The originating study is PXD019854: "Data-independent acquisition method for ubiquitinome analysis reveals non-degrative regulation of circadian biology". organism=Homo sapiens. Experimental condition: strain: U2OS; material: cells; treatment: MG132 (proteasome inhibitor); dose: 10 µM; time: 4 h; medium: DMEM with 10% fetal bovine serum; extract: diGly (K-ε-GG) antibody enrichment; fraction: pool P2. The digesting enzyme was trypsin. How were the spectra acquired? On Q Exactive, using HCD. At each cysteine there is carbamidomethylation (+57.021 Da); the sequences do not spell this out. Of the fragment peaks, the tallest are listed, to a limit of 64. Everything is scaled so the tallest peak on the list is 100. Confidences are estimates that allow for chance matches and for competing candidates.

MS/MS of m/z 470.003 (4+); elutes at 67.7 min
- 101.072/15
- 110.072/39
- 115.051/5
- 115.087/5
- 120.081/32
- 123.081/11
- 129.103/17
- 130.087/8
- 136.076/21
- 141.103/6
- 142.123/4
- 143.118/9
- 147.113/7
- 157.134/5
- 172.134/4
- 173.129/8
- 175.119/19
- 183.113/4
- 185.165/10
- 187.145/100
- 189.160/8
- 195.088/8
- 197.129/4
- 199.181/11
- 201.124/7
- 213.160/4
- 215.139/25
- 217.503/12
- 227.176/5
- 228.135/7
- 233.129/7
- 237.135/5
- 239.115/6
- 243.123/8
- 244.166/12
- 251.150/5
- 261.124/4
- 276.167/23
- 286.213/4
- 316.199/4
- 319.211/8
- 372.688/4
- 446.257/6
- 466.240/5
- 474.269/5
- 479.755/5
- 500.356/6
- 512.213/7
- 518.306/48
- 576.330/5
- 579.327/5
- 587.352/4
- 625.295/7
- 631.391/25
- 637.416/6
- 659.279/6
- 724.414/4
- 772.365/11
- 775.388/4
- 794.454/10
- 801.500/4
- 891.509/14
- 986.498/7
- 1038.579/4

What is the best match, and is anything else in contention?
TLLSTDHAFPYIK[+114.0429]TR
Estimated confidence: 0.99

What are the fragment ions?
175.119 y1
276.167 y2
518.306 y3
631.391 y4
316.199 y4^2+
794.454 y5
891.509 y6
446.257 y6^2+
1038.579 y7
775.388 y12^2+
215.139 b2
986.498 b9
197.129 b2-H2O
187.145 a2
173.129 int. LS-CO
183.113 int. LS-H2O
199.181 int. LL-CO
201.124 int. LS
227.176 int. LL
233.129 int. PY-CO
261.124 int. PY
110.072 imm. H
120.081 imm. F
136.076 imm. Y

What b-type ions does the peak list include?
b2 and b9.

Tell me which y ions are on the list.
y1, y2, y3, y4, y5, y6, y7 and y12.

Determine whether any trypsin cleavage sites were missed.
No missed cleavages.

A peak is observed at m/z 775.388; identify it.
At m/z 775.388: y12^2+, corresponding to the last 12 residues (STDHAFPYIKTR), charge 2+.